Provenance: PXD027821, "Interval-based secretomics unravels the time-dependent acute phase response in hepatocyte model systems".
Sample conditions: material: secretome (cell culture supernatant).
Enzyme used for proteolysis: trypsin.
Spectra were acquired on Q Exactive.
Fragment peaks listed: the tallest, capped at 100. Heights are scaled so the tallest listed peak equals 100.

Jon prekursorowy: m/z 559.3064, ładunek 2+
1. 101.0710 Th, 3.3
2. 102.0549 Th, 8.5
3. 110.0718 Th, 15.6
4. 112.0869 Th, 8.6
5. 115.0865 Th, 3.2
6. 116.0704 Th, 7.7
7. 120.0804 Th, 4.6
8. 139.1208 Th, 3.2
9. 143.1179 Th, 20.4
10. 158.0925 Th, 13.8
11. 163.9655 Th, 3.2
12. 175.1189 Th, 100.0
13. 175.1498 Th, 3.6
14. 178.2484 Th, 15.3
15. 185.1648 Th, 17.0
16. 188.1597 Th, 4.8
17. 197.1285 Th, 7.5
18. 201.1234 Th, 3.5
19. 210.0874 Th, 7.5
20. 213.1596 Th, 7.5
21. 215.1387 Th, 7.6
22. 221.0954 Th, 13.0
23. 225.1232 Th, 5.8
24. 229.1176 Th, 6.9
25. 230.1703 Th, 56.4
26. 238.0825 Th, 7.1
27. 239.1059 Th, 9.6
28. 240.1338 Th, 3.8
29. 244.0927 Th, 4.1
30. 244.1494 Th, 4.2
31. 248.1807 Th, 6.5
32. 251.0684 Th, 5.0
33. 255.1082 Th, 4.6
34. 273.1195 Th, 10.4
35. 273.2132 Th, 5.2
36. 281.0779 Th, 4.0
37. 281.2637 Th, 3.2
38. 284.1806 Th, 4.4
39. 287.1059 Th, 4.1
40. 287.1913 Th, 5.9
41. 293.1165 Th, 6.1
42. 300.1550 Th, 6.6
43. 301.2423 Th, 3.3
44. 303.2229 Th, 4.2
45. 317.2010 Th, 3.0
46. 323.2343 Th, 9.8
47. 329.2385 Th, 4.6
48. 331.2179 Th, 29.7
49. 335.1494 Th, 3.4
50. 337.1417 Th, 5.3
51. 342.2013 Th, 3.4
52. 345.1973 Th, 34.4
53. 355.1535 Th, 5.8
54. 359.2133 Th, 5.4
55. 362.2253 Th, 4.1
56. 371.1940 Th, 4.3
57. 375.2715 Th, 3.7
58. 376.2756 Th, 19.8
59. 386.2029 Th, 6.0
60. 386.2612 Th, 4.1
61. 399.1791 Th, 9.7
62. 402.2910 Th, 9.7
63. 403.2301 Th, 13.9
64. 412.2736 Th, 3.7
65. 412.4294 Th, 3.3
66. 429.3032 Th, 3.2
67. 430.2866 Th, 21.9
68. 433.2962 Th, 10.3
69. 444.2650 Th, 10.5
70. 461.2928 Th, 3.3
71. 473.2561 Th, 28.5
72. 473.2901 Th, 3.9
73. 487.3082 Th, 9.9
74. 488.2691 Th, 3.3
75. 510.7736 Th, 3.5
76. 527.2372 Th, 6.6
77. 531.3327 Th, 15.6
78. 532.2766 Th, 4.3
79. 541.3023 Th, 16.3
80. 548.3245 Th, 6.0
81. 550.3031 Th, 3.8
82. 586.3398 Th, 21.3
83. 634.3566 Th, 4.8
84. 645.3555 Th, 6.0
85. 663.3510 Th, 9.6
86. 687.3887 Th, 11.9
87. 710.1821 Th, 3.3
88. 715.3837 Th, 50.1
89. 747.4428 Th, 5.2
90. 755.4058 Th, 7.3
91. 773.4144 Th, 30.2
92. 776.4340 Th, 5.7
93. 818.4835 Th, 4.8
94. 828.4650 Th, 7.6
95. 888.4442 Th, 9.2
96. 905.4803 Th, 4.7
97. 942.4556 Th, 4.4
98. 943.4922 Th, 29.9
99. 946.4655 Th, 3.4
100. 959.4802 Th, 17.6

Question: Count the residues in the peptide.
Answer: 7 residues long.

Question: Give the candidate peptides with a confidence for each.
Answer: [TMT6plex]-DQLELDR
Posterior probability: 0.99
Not ruled out: nothing close

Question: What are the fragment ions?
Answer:
m/z 175.12: y1
m/z 403.23: y3
m/z 532.28: y4
m/z 645.36: y5
m/z 773.41: y6
m/z 345.20: b1
m/z 473.26: b2
m/z 586.34: b3
m/z 715.38: b4
m/z 828.47: b5
m/z 943.49: b6
m/z 158.09: y1-NH3
m/z 273.12: y2-NH3
m/z 386.20: y3-NH3
m/z 755.41: y6-H2O
m/z 317.20: a1
m/z 687.39: a4
m/z 550.30: parent-H2O 2+
m/z 371.19: int(QLE)
m/z 101.07: immonium Q
m/z 102.05: immonium E
m/z 112.09: immonium R-NH3
m/z 230.17: whole tag

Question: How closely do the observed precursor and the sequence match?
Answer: Expected m/z 559.3062; deviation +0.4 ppm.